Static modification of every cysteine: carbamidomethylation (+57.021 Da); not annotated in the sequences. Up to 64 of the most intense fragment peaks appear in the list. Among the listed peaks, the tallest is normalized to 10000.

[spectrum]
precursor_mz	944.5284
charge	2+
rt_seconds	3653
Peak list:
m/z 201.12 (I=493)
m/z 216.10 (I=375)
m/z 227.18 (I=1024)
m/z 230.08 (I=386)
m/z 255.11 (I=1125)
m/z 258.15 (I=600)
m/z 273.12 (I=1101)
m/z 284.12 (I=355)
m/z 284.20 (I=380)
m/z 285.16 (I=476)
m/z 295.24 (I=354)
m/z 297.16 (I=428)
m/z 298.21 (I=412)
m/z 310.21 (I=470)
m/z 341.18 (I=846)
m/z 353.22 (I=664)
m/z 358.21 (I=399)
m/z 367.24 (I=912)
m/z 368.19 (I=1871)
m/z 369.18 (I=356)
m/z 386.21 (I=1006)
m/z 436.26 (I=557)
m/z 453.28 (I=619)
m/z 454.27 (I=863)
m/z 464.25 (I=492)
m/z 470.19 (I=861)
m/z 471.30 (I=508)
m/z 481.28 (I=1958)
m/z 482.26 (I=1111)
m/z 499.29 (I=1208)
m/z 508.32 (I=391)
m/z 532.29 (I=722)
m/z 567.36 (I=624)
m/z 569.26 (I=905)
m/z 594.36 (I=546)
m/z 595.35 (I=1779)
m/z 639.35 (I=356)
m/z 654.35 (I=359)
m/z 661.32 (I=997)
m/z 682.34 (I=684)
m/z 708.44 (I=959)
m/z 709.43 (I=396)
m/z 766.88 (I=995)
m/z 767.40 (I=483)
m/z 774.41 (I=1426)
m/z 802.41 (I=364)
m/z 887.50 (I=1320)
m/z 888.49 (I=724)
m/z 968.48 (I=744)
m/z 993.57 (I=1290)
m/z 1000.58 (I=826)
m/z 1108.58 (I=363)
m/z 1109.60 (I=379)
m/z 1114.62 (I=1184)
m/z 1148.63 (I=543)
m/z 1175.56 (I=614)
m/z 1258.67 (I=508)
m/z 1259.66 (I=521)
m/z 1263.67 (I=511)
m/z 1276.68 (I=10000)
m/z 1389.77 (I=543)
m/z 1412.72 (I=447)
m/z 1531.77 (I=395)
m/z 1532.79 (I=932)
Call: ILGNTIPADGEVLSFTLK, probability 0.99
Formula: C86H142N20O27; Bond coverage: 10 of 17; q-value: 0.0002; Order not shown by the fragments: N4-T5, G10-V12, F15-K18
Fragment matches:
y12	1276.68
b5-H2O	481.28
y5	595.35
y9	993.57
b5	499.29
internal GNT-H2O	255.11
b5-NH3	482.26
internal GNT	273.12
b2	227.18
internal LGNT	386.21
y6	708.44
internal PADGEV	569.26
internal PADGE	470.19
b6-H2O	594.36
y13	1389.77
y12-NH3	1259.66
a5	471.30
y12-H2O	1258.67
internal LS	201.12
internal LGN	285.16
b7	709.43
y4	508.32
b3	284.20
internal NT	216.10
y10	1108.58
internal PAD	284.12
Apparently also in the isolation window: ALLSVGGDADNDDANKYNLLLESAQAR (3+), giving b3 298.21, y5 532.29, y6 661.32, y7 774.41, y8 887.50, y9 1000.58, y10 1114.62

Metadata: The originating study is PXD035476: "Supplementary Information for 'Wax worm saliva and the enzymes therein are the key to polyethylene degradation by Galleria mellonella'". Organism: Galleria mellonella. The study asks whether wax worm (Galleria mellonella larva) saliva and its enzymes oxidize and depolymerize polyethylene. Saliva proteins were profiled by shotgun proteomics, and fractions from size exclusion and ion exchange chromatography were analysed to narrow down candidate oxidases. Proteolytic enzyme: trypsin. Which instrument? Q Exactive HF.